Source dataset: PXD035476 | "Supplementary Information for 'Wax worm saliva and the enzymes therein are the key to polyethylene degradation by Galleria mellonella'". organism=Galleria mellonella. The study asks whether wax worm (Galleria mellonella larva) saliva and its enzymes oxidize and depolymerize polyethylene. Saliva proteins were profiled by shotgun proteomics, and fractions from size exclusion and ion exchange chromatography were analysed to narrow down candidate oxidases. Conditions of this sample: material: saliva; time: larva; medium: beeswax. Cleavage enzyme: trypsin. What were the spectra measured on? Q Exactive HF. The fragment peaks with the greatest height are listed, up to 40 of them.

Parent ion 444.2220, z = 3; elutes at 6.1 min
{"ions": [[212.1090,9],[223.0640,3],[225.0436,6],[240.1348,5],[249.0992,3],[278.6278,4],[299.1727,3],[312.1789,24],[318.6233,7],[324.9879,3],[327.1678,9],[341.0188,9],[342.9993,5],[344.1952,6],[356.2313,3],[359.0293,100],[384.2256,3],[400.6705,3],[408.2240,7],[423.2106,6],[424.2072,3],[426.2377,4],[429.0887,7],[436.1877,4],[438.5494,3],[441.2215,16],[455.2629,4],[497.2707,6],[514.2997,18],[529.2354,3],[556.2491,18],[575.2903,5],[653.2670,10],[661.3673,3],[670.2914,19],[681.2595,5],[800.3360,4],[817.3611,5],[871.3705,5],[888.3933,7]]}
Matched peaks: 212.1090 [y3-H2O++] | 278.6278 [y4++] | 312.1789 [y2] | 327.1678 [b3-NH3] | 344.1952 [b3] | 400.6705 [y6-NH3++] | 423.2106 [y3-H2O] | 426.2377 [b4-NH3] | 436.1877 [y7-NH3++] | 438.5494 [precursor-NH3+++] | 441.2215 [y3] | 497.2707 [b5-NH3] | 514.2997 [b5] | 556.2491 [y4] | 653.2670 [y5-NH3] | 661.3673 [b6] | 670.2914 [y5] | 800.3360 [y6-NH3] | 817.3611 [y6] | 871.3705 [y7-NH3] | 888.3933 [y7]
Leading candidate: (+57.02)-SAKVAFNDEHR
Posterior probability: 0.65
Close rivals: SAK(+57.02)VAFNDEHR, probability 0.10
Same sequence; the site is what is uncertain.